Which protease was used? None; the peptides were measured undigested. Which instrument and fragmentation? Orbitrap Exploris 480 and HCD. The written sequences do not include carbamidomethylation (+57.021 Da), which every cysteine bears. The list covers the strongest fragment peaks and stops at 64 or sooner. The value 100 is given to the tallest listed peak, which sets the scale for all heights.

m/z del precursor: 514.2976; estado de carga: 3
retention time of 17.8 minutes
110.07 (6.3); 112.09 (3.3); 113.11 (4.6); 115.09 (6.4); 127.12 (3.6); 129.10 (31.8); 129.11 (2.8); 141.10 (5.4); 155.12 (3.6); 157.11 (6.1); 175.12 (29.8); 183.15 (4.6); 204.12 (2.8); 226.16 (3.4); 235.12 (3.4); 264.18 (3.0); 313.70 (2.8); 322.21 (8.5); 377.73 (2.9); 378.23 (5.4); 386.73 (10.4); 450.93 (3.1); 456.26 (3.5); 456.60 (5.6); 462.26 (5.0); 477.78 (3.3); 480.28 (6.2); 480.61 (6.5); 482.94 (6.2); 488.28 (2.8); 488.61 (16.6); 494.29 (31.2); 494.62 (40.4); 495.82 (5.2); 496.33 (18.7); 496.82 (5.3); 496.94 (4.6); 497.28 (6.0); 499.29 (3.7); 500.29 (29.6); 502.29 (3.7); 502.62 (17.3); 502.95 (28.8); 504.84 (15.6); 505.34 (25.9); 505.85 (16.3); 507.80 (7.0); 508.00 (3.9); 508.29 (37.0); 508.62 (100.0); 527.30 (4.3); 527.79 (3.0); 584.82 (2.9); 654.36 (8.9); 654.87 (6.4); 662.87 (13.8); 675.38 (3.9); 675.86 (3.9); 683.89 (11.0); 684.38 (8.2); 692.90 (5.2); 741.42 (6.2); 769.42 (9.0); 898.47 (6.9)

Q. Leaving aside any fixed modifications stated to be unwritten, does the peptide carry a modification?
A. The answer is no.

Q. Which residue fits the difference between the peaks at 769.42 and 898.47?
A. A residue mass of 129.04, that of glutamate (E), matches the observed gap of 129.05.

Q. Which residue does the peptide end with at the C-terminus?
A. Arginine [R].

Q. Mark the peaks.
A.
175.12  y1 +R
322.21  y4(2+) +RRR
386.73  y5(2+) +E
507.80  y7(2+) +LE
692.90  y10(2+) +IQE
462.26  y10(3+)
527.30  b4
769.42  b6 +LE
898.47  b7 +E
527.79  b8(2+) +R
683.89  b10(2+) +RR
157.11  y1-H2O
313.70  y4-NH3(2+)
377.73  y5-H2O(2+)
378.23  y5-NH3(2+)
499.29  y7-NH3(2+)
684.38  y10-NH3(2+)
675.38  b10-NH3(2+)
129.11  a1
741.42  a6
508.29  p-H2O(3+)
508.62  p-NH3(3+)
112.09  R-NH3 immonium

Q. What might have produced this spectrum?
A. {"RIQELEERRRR": "near certain"}